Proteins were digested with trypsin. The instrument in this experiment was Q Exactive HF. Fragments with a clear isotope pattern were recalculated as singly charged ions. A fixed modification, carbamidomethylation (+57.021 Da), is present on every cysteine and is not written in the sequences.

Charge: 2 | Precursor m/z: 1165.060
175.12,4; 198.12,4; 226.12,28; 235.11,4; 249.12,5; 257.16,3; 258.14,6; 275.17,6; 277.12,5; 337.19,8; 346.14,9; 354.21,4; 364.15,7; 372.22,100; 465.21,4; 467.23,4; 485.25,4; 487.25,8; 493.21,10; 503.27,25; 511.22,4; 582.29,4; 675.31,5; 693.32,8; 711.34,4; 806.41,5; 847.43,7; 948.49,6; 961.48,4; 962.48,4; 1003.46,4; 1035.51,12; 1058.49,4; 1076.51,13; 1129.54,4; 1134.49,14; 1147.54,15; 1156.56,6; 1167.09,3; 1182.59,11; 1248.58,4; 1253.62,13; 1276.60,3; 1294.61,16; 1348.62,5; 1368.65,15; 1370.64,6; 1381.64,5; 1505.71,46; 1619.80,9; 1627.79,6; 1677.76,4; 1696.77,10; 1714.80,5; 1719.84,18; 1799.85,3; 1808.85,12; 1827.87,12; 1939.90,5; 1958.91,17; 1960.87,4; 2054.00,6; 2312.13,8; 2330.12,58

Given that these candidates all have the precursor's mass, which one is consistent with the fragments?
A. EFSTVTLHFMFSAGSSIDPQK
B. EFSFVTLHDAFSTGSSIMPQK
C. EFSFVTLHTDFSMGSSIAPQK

B

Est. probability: 0.99
Assigned peaks:
* 372.22 = y3
* 1505.71 = y14
* 226.12 = internal PQ
* 503.27 = y4
* 1719.84 = y16
* 1294.61 = b11
* 1147.54 = b10
* 1368.65 = y13
* 1253.62 = y12
* 1076.51 = b9
* 1035.51 = y10
* 1808.85 = b17-H2O
* 1182.59 = y11
* 493.21 = b4-H2O
* 346.14 = b3-H2O
* 693.32 = b6-H2O
* 364.15 = b3
* 847.43 = y8
* 1156.56 = precursor-NH3^2+
* 258.14 = y2-NH3
* 275.17 = y2
* 948.49 = y9
* 1939.90 = b18-H2O
* 277.12 = b2
* 1381.64 = b12
* 806.41 = b7-H2O
* 249.12 = a2
* 711.34 = b6
* 962.48 = b8 iso1
* 354.21 = y3-H2O
* 1058.49 = b9-H2O
* 198.12 = internal PQ-CO
* 467.23 = internal TLHD
* 1129.54 = b10-H2O
* 235.11 = internal FS
* 961.48 = b8
* 511.22 = b4
* 485.25 = y4-H2O
* 1276.60 = b11-H2O
* 257.16 = y2-H2O